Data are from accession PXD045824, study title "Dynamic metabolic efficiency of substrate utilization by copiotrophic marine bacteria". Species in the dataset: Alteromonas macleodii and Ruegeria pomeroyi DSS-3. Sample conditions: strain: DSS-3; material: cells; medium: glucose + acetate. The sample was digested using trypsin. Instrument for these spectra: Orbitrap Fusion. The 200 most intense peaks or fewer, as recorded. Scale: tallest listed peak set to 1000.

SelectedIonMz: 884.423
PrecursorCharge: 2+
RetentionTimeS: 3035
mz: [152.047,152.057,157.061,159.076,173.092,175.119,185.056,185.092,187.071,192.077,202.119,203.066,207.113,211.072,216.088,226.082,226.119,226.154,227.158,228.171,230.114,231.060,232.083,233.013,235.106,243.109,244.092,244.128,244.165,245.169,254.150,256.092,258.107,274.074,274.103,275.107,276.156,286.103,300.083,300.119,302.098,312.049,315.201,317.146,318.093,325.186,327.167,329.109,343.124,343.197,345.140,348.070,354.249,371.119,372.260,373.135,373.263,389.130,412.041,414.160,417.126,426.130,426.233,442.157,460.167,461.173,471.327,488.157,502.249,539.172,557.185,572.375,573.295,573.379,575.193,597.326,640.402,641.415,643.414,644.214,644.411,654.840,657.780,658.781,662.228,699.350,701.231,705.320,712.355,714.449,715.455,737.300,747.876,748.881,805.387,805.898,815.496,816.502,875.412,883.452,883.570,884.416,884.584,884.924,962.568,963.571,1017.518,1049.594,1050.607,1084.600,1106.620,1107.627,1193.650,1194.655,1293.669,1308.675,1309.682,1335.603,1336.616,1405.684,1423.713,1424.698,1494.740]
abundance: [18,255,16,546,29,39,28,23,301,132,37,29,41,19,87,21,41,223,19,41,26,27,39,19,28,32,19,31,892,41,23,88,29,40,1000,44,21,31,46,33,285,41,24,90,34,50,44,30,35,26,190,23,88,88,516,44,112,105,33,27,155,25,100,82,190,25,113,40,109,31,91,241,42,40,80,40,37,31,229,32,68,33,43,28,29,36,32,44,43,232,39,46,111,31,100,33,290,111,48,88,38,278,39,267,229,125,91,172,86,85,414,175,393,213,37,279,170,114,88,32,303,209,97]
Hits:
- SADADDSGSFTAATVKPK [99%]
Modified residues: none | Molecular formula: C74H118N20O30 | Monoisotopic mass: 1766.8323 Da | Cleavages seen: 15 of 17 | From protein: Type IV pilus biogenesis protein PilP (SPO1427, Q5LTI7) | Taxon: Ruegeria pomeroyi
Fragment ions: 159.076 b(2), 173.092 TA internal, 185.056 DS-H2O internal, 187.071 AD internal, 203.066 DS internal, 207.113 SF-CO internal, 226.119 TAA-H2O internal, 226.154 y(2)-H2O, 227.158 y(2)-H2O iso1, 228.171 VK internal, 231.060 DD internal, 235.106 SF internal, 244.128 TAA internal, 244.165 y(2), 245.169 y(2) iso1, 256.092 b(3)-H2O, 258.107 ADA internal, 274.103 b(3), 275.107 b(3) iso1, 300.083 DDS-H2O internal, 302.098 DAD internal, 317.146 a(4), 318.093 DDS internal, 343.197 AATV internal, 345.140 b(4), 354.249 y(3)-H2O, 372.260 y(3), 373.135 ADAD internal, 373.263 y(3) iso1, 389.130 ADDS internal, 417.126 DADD internal, 442.157 b(5)-H2O, 460.167 b(5), 461.173 b(5) iso1, 471.327 y(4), 557.185 b(6)-H2O, 572.375 y(5), 573.379 y(5) iso1, 575.193 b(6), 597.326 y(12)^2+, 643.414 y(6), 644.214 b(7)-H2O, 654.840 y(13)^2+, 662.228 b(7), 701.231 b(8)-H2O, 712.355 y(14)^2+, 714.449 y(7), 715.455 y(7) iso1, 747.876 y(15)^2+, 805.387 y(16)^2+, 815.496 y(8), 816.502 y(8) iso1, 875.412 precursor-H2O^2+, 884.416 precursor^2+, 884.924 precursor^2+ iso1, 962.568 y(9), 963.571 y(9) iso1, 1049.594 y(10), 1106.620 y(11), 1107.627 y(11) iso1, 1193.650 y(12), 1194.655 y(12) iso1, 1308.675 y(13), 1309.682 y(13) iso1, 1405.684 y(14)-H2O, 1423.713 y(14), 1494.740 y(15)